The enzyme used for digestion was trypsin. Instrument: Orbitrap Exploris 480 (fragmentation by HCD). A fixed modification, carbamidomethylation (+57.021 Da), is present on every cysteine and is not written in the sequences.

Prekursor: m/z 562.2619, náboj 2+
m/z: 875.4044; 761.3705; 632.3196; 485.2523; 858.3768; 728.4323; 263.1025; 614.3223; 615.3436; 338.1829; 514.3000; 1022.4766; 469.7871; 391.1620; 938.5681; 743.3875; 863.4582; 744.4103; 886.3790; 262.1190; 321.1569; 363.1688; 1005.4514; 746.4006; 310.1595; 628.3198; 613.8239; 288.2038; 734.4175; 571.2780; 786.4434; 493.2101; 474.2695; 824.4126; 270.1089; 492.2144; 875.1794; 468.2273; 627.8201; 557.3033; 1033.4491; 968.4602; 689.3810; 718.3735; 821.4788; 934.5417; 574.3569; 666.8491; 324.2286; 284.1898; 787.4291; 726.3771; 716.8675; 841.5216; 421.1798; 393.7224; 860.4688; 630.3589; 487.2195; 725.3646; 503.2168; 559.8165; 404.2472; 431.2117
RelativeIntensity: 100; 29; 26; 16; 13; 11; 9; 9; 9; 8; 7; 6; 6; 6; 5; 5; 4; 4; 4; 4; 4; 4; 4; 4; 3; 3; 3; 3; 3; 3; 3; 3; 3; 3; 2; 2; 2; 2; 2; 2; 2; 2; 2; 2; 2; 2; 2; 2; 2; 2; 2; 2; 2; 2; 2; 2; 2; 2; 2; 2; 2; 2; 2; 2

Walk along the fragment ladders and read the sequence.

Since the precursor at m/z 562.2619 has charge 2+, its neutral mass is 1122.509 Da.

The y series goes from the C-terminus, and its starting value is water plus a proton (19.018):
y2 338.1829: +319.1651 = a gap that fits R + Y (order open)
y3 485.2523: +147.0694 = F
y4 632.3196: +147.0673 = F
y5 761.3705: +129.0509 = E
y6 875.4044: +114.0339 = N
y7 1022.4766: +147.0722 = F
Final y -> MH+: 101.04 = T

b ladder (N-terminus first), start = proton (1.007):
b(n) 363.1688: +362.1615 = a gap of unknown composition
b(n) 492.2144: +129.0456 = E

What the steps support is TFNEFF[319.1651 Da]; they leave the rest open.

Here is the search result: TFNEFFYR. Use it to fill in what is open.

319.1651 = YR (calculated 319.164)
Peptide mass: 1122.513 Da (calculated).

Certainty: 99%
Annotation: y6 = 875.4044, y5 = 761.3705, y4 = 632.3196, y3 = 485.2523, y6-NH3 = 858.3768, y2 = 338.1829, y7 = 1022.4766, internal FNE = 391.1620, internal FN = 262.1190, y2-NH3 = 321.1569, b3 = 363.1688, y7-NH3 = 1005.4514, b4 = 492.2144, y3-NH3 = 468.2273